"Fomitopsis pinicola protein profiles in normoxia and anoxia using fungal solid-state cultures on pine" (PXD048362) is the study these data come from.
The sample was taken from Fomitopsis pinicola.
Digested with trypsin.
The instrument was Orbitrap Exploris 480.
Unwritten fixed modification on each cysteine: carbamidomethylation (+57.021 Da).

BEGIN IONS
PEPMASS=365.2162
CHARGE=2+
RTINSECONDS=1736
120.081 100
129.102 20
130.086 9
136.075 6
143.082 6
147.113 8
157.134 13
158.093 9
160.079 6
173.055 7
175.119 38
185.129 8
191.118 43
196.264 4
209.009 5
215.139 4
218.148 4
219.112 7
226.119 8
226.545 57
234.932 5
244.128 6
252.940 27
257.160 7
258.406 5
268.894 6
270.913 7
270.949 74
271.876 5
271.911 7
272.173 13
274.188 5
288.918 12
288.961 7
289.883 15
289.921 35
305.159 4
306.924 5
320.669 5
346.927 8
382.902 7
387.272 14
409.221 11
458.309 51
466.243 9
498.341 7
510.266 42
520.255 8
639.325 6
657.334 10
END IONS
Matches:
* DGVALVR, 0.98
Mods: none; Chemical formula: C31H56N10O10; Mass error: -0.3 ppm; Matched intensity: 17%; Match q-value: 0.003; Precursor neutral mass: 728.418 Da; Stretches of unproven order: D1-G2
Matched peaks: 175.119 y1, 274.188 y2, 387.272 y3, 458.309 y4, 173.055 b2, 158.093 y1-NH3, 257.160 y2-NH3, 244.128 a3